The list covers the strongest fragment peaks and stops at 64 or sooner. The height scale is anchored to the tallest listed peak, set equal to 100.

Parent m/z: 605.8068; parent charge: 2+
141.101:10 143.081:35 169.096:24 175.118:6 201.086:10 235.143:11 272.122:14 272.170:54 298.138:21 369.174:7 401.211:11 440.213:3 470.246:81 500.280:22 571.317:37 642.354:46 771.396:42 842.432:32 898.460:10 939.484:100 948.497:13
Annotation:
| m/z | ion |
|---|---|
| 141.101 | PA-CO internal |
| 143.081 | b2+ |
| 169.096 | PA internal |
| 175.118 | y1+ |
| 201.086 | AE internal |
| 272.122 | b3+ |
| 272.170 | y2+ |
| 298.138 | AEP internal |
| 369.174 | b4+ |
| 401.211 | y3+ |
| 440.213 | b5+ |
| 470.246 | y9++ |
| 500.280 | y4+ |
| 571.317 | y5+ |
| 642.354 | y6+ |
| 771.396 | y7+ |
| 842.432 | y8+ |
| 939.484 | y9+ |
Plausible peptides:
#1 AAEPAEAAVEPR [99%]
Mods: none
Elemental formula: C51H83N15O19
Precursor mass error: +0.1 ppm
Backbone bonds with an ion: 10 of 11
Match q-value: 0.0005
Measured neutral mass: 1209.599 Da
Residues the ladder does not order: none

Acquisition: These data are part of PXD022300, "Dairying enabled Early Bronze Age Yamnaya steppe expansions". The protease here was trypsin. The peptides were measured on Q Exactive HF.